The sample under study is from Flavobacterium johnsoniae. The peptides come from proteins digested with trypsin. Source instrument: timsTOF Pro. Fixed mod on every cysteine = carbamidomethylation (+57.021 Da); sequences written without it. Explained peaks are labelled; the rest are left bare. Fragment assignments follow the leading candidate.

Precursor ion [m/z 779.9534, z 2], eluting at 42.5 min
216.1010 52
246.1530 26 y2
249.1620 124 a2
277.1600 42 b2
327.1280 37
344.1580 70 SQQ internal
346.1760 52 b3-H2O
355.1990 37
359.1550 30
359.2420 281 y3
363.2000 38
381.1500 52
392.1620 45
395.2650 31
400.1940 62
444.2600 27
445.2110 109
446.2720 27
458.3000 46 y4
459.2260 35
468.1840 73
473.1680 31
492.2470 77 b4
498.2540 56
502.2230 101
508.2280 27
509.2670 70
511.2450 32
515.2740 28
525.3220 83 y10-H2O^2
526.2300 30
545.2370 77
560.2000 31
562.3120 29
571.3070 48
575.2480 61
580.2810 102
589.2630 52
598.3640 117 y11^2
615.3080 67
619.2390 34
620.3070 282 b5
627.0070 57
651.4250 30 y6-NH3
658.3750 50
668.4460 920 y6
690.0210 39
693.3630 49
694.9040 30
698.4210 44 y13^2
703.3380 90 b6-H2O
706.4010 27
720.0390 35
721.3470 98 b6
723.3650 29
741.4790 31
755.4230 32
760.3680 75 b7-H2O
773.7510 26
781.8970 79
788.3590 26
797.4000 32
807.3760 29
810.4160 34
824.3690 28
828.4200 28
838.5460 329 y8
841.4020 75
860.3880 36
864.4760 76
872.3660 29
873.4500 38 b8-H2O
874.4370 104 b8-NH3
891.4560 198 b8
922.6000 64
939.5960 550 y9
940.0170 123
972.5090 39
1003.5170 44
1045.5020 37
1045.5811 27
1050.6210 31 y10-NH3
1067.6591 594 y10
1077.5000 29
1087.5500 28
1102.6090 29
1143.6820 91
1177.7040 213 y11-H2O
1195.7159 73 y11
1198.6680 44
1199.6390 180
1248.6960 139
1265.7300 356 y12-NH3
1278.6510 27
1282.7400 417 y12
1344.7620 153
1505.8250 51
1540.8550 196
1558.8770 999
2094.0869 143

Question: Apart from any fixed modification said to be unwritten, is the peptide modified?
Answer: None to report.

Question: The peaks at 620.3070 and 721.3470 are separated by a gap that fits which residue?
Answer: Measured gap 101.0400 versus residue mass 101.0477: a match to threonine (T).

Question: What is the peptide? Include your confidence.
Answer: YISQQTGLPLVIAR
Confidence: 0.99

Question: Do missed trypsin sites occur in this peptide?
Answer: Count: 0.

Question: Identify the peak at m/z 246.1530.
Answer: The ion at m/z 246.1530 is y2, corresponding to the last 2 residues (AR), charge 1+.